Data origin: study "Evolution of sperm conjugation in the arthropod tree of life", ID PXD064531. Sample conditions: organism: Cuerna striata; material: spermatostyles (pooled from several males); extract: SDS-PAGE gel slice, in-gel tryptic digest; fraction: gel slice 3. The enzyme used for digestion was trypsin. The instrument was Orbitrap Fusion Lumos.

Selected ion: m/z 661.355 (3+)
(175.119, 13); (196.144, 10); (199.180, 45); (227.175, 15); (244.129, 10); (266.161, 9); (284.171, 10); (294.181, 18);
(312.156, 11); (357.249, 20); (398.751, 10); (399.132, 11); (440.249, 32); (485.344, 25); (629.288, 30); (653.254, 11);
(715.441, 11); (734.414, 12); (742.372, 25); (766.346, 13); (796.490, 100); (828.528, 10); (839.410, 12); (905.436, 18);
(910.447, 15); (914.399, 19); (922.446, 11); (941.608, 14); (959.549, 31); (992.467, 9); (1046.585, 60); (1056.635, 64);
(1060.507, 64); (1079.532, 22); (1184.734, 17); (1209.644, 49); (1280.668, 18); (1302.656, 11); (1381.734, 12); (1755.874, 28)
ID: LLTADSTAYSYPVDKPIK
Confidence in the match: firm, 99%
Molecular formula: C91H144N20O29 | Theoretical neutral mass: 1981.0408 Da | Matched intensity: 48% | Bond coverage: 8 of 17 | Order not shown by the fragments: T3-S6, T7-A8, P12-D14, P16-K18
Matched peaks:
199.180,a2
227.175,b2
244.129,DK internal
312.156,PVD internal
357.249,y3
398.751,y7^2
440.249,PVDK internal
485.344,y4
796.490,y7
959.549,y8
1046.585,y9
1209.644,y10
1381.734,y12
1755.874,y16